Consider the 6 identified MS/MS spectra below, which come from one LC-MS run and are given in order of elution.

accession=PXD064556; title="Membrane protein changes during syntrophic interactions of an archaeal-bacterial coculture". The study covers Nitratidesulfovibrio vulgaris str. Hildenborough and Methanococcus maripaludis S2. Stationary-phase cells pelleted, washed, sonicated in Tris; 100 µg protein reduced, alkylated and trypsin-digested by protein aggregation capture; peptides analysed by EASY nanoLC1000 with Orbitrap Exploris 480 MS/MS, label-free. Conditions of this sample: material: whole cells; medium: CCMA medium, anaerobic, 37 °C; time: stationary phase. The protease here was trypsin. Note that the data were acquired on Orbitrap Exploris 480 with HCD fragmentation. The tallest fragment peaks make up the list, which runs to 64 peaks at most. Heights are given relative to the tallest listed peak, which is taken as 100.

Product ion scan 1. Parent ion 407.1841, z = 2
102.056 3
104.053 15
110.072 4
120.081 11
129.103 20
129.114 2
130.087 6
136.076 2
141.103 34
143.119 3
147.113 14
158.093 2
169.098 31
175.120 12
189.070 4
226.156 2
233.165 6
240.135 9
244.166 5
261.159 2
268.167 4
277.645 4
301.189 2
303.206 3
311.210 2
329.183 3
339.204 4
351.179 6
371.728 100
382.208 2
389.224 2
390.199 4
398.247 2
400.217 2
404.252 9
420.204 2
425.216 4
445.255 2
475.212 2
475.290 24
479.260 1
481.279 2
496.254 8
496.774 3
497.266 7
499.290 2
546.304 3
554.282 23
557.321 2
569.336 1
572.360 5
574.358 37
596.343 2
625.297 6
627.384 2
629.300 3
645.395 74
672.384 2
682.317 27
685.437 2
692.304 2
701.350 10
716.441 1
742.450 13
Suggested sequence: MGEASYR
Reliability: good, 90%
Molecular formula: C33H52N10O12S | Intensity explained: 14% | Measured neutral mass: 812.354 Da
Fragment matches:
102.056 3 Imm-E
104.053 15 Imm-M
110.072 4 unknown
120.081 11 unknown
129.103 20 unknown
129.114 2 Imm-R
130.087 6 unknown
136.076 2 Imm-Y
141.103 34 unknown
143.119 3 unknown
147.113 14 unknown
158.093 2 y1-NH3
169.098 31 unknown
175.120 12 y1
189.070 4 b2
226.156 2 unknown
233.165 6 unknown
240.135 9 unknown
244.166 5 unknown
261.159 2 unknown
268.167 4 unknown
277.645 4 unknown
301.189 2 unknown
303.206 3 unknown
311.210 2 unknown
329.183 3 unknown
339.204 4 unknown
351.179 6 unknown
371.728 100 unknown
382.208 2 unknown
389.224 2 unknown
390.199 4 unknown
398.247 2 unknown
400.217 2 unknown
404.252 9 unknown
420.204 2 unknown
425.216 4 y3
445.255 2 unknown
475.212 2 unknown
475.290 24 unknown
479.260 1 unknown
481.279 2 unknown
496.254 8 y4
496.774 3 unknown
497.266 7 unknown
499.290 2 unknown
546.304 3 unknown
554.282 23 unknown
557.321 2 unknown
569.336 1 unknown
572.360 5 unknown
574.358 37 unknown
596.343 2 unknown
625.297 6 y5
627.384 2 unknown
629.300 3 unknown
645.395 74 unknown
672.384 2 unknown
682.317 27 y6
685.437 2 unknown
692.304 2 unknown
701.350 10 unknown
716.441 1 unknown
742.450 13 unknown
Probably mixed in: APAVATGVK, charge 2, m/z 407.25; its peaks: y1 147.113, b2 169.098, b3 240.135, y3 303.206, b4 339.204, y4 404.252, y5 475.290, y6 574.358, y7 645.395, y8 742.450

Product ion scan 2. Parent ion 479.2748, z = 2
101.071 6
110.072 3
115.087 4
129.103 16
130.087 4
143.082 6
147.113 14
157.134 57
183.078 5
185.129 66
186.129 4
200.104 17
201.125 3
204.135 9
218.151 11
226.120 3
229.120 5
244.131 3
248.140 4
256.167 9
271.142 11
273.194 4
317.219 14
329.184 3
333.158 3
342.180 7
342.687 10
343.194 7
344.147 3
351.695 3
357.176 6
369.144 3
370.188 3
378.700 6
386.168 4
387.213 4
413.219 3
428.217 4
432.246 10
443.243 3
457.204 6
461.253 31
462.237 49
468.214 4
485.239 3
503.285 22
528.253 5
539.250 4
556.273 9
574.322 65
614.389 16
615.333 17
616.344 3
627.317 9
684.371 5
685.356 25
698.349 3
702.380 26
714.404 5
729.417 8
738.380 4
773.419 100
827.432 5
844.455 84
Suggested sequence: IAAQAADVAK
Reliability: firm, 99%
Molecular formula: C41H72N12O14 | Intensity explained: 71% | Measured neutral mass: 956.535 Da
Fragment matches:
101.071 6 Imm-Q
110.072 3 unknown
115.087 4 internal AA-CO
129.103 16 y1-H2O
130.087 4 y1-NH3
143.082 6 internal AA
147.113 14 y1
157.134 57 a2
183.078 5 unknown
185.129 66 b2
186.129 4 unknown
200.104 17 internal AQ
201.125 3 y2-NH3
204.135 9 unknown
218.151 11 y2
226.120 3 unknown
229.120 5 unknown
244.131 3 unknown
248.140 4 unknown
256.167 9 b3
271.142 11 internal AAQ
273.194 4 unknown
317.219 14 y3
329.184 3 unknown
333.158 3 unknown
342.180 7 internal AAQA
342.687 10 y7-H2O^2+
343.194 7 unknown
344.147 3 unknown
351.695 3 y7^2+
357.176 6 internal AADV
369.144 3 unknown
370.188 3 unknown
378.700 6 y8-NH3^2+
386.168 4 internal QAAD
387.213 4 y8^2+
413.219 3 unknown
428.217 4 unknown
432.246 10 y4
443.243 3 unknown
457.204 6 unknown
461.253 31 unknown
462.237 49 unknown
468.214 4 unknown
485.239 3 unknown
503.285 22 y5
528.253 5 unknown
539.250 4 unknown
556.273 9 unknown
574.322 65 y6
614.389 16 unknown
615.333 17 unknown
616.344 3 unknown
627.317 9 unknown
684.371 5 y7-H2O
685.356 25 y7-NH3
698.349 3 unknown
702.380 26 y7
714.404 5 unknown
729.417 8 unknown
738.380 4 unknown
773.419 100 y8
827.432 5 y9-NH3
844.455 84 y9

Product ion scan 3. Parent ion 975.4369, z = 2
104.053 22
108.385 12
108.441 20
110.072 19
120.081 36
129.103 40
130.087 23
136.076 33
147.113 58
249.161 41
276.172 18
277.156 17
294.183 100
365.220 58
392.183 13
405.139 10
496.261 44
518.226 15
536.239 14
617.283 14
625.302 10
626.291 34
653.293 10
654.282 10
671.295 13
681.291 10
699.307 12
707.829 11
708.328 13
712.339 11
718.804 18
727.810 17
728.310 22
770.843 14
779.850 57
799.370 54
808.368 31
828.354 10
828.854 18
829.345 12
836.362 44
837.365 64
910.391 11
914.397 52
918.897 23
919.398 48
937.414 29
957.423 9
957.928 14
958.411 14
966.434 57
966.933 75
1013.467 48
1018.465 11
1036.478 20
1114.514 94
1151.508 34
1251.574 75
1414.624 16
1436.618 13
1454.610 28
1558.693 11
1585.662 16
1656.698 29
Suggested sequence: LYDGSYHTVDSSEMAFK
Reliability: firm, 99%
Molecular formula: C86H124N20O30S | Intensity explained: 92% | Measured neutral mass: 1948.859 Da
Fragment matches:
104.053 22 Imm-M
108.385 12 unknown
108.441 20 unknown
110.072 19 Imm-H
120.081 36 Imm-F
129.103 40 y1-H2O
130.087 23 y1-NH3
136.076 33 Imm-Y
147.113 58 y1
249.161 41 a2
276.172 18 y2-H2O
277.156 17 b2
294.183 100 y2
365.220 58 y3
392.183 13 b3
405.139 10 unknown
496.261 44 y4
518.226 15 b5-H2O
536.239 14 b5
617.283 14 y11-H2O^2+
625.302 10 y5
626.291 34 y11^2+
653.293 10 unknown
654.282 10 b12-H2O^2+
671.295 13 unknown
681.291 10 b6-H2O
699.307 12 b6
707.829 11 y12^2+
708.328 13 y12^2+ M+1
712.339 11 y6
718.804 18 b13-H2O^2+
727.810 17 b13^2+
728.310 22 b13^2+ M+1
770.843 14 y14-H2O^2+
779.850 57 y14^2+
799.370 54 y7
808.368 31 a7
828.354 10 y15-H2O^2+
828.854 18 b15^2+
829.345 12 unknown
836.362 44 b7
837.365 64 y15^2+
910.391 11 y16-NH3^2+
914.397 52 y8
918.897 23 y16^2+
919.398 48 b8-H2O
937.414 29 b8
957.423 9 unknown
957.928 14 unknown
958.411 14 unknown
966.434 57 p-H2O^2+
966.933 75 p-NH3^2+
1013.467 48 y9
1018.465 11 b9-H2O
1036.478 20 b9
1114.514 94 y10
1151.508 34 b10
1251.574 75 y11
1414.624 16 unknown
1436.618 13 unknown
1454.610 28 b13
1558.693 11 y14
1585.662 16 b14
1656.698 29 b15

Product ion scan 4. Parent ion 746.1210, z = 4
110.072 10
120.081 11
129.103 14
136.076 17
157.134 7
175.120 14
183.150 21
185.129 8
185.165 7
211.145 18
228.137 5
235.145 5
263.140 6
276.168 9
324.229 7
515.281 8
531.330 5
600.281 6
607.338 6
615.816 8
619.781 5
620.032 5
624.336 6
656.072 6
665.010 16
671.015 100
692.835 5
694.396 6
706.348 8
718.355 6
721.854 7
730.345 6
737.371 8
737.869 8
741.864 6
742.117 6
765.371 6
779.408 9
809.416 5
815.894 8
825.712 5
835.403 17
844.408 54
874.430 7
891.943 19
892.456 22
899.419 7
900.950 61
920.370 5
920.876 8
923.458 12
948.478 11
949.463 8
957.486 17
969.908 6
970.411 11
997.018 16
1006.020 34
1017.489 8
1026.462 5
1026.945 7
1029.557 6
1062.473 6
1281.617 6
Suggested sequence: LTFHESLEKVGGHSPEFYNDYEKVR
Reliability: good, 90%
Molecular formula: C135H197N35O42 | Intensity explained: 17% | Measured neutral mass: 2980.455 Da
Fragment matches:
110.072 10 Imm-H
120.081 11 Imm-F
129.103 14 unknown
136.076 17 Imm-Y
157.134 7 unknown
175.120 14 y1
183.150 21 unknown
185.129 8 unknown
185.165 7 unknown
211.145 18 unknown
228.137 5 unknown
235.145 5 unknown
263.140 6 unknown
276.168 9 unknown
324.229 7 unknown
515.281 8 unknown
531.330 5 y4
600.281 6 unknown
607.338 6 unknown
615.816 8 unknown
619.781 5 unknown
620.032 5 unknown
624.336 6 unknown
656.072 6 unknown
665.010 16 unknown
671.015 100 unknown
692.835 5 unknown
694.396 6 y5
706.348 8 unknown
718.355 6 unknown
721.854 7 unknown
730.345 6 y11^2+
737.371 8 unknown
737.869 8 unknown
741.864 6 p-NH3^4+
742.117 6 p-NH3^4+ M+1
765.371 6 unknown
779.408 9 unknown
809.416 5 y6
815.894 8 unknown
825.712 5 unknown
835.403 17 unknown
844.408 54 unknown
874.430 7 unknown
891.943 19 unknown
892.456 22 unknown
899.419 7 y15^2+
900.950 61 unknown
920.370 5 unknown
920.876 8 unknown
923.458 12 y7
948.478 11 b17^2+
949.463 8 unknown
957.486 17 b8
969.908 6 unknown
970.411 11 unknown
997.018 16 unknown
1006.020 34 unknown
1017.489 8 unknown
1026.462 5 unknown
1026.945 7 unknown
1029.557 6 unknown
1062.473 6 unknown
1281.617 6 unknown

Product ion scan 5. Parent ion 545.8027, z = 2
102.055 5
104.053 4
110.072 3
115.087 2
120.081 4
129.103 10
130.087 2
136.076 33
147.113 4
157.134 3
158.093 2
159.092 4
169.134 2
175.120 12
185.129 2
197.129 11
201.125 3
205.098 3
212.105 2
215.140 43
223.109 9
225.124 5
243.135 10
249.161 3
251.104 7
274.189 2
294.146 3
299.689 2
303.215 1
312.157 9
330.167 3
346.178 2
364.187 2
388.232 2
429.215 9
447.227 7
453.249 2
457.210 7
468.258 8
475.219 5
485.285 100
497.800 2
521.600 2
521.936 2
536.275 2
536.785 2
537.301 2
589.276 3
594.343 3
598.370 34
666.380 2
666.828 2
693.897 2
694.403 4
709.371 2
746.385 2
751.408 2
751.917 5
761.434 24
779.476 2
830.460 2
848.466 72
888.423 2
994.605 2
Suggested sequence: ELSYLPNVR
Reliability: firm, 99%
Molecular formula: C49H79N13O15 | Intensity explained: 76% | Measured neutral mass: 1089.591 Da
Fragment matches:
102.055 5 a1
104.053 4 unknown
110.072 3 unknown
115.087 2 unknown
120.081 4 unknown
129.103 10 unknown
130.087 2 unknown
136.076 33 Imm-Y
147.113 4 unknown
157.134 3 unknown
158.093 2 y1-NH3
159.092 4 unknown
169.134 2 unknown
175.120 12 y1
185.129 2 unknown
197.129 11 unknown
201.125 3 internal LS
205.098 3 unknown
212.105 2 internal PN
215.140 43 a2
223.109 9 internal SY-CO
225.124 5 b2-H2O
243.135 10 b2
249.161 3 unknown
251.104 7 internal SY
274.189 2 y2
294.146 3 unknown
299.689 2 y5^2+
303.215 1 unknown
312.157 9 b3-H2O
330.167 3 b3
346.178 2 internal LSY-H2O
364.187 2 internal LSY
388.232 2 y3
429.215 9 unknown
447.227 7 unknown
453.249 2 unknown
457.210 7 unknown
468.258 8 y4-NH3
475.219 5 b4-H2O
485.285 100 y4
497.800 2 unknown
521.600 2 unknown
521.936 2 unknown
536.275 2 unknown
536.785 2 unknown
537.301 2 unknown
589.276 3 unknown
594.343 3 unknown
598.370 34 y5
666.380 2 unknown
666.828 2 unknown
693.897 2 unknown
694.403 4 unknown
709.371 2 unknown
746.385 2 unknown
751.408 2 unknown
751.917 5 unknown
761.434 24 y6
779.476 2 unknown
830.460 2 y7-H2O
848.466 72 y7
888.423 2 unknown
994.605 2 unknown

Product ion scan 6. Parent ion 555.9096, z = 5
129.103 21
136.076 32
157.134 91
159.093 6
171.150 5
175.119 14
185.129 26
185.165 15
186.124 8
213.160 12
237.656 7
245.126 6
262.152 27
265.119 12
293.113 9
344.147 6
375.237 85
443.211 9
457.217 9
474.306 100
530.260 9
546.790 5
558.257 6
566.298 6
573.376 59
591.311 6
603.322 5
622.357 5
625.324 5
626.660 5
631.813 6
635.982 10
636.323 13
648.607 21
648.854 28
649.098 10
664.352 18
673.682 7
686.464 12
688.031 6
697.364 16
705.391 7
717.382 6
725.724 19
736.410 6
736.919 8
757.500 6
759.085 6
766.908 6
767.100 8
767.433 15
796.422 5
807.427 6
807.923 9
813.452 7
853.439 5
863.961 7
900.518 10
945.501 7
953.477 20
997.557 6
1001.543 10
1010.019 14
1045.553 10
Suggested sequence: AIYEGKITNWKEVGGKDEAIVVISR
Reliability: firm, 99%
Molecular formula: C125H203N33O38 | Intensity explained: 66% | Measured neutral mass: 2774.512 Da
Fragment matches:
129.103 21 unknown
136.076 32 Imm-Y
157.134 91 a2
159.093 6 Imm-W
171.150 5 unknown
175.119 14 y1
185.129 26 b2
185.165 15 internal IV-CO
186.124 8 internal GK
213.160 12 internal IV
237.656 7 y4^2+
245.126 6 y2-NH3
262.152 27 y2
265.119 12 internal YE-CO
293.113 9 internal YE
344.147 6 unknown
375.237 85 y3
443.211 9 unknown
457.217 9 unknown
474.306 100 y4
530.260 9 unknown
546.790 5 unknown
558.257 6 unknown
566.298 6 unknown
573.376 59 y5
591.311 6 unknown
603.322 5 unknown
622.357 5 y12^2+
625.324 5 unknown
626.660 5 unknown
631.813 6 unknown
635.982 10 unknown
636.323 13 unknown
648.607 21 unknown
648.854 28 unknown
649.098 10 unknown
664.352 18 unknown
673.682 7 b18^3+
686.464 12 y6
688.031 6 unknown
697.364 16 b19^3+
705.391 7 y19^3+
717.382 6 b12^2+
725.724 19 unknown
736.410 6 y14^2+
736.919 8 y14^2+ M+1
757.500 6 y7
759.085 6 unknown
766.908 6 b13^2+
767.100 8 y21^3+
767.433 15 y21^3+ M+1
796.422 5 unknown
807.427 6 unknown
807.923 9 unknown
813.452 7 unknown
853.439 5 unknown
863.961 7 unknown
900.518 10 unknown
945.501 7 b17^2+
953.477 20 unknown
997.557 6 unknown
1001.543 10 unknown
1010.019 14 b18^2+
1045.553 10 unknown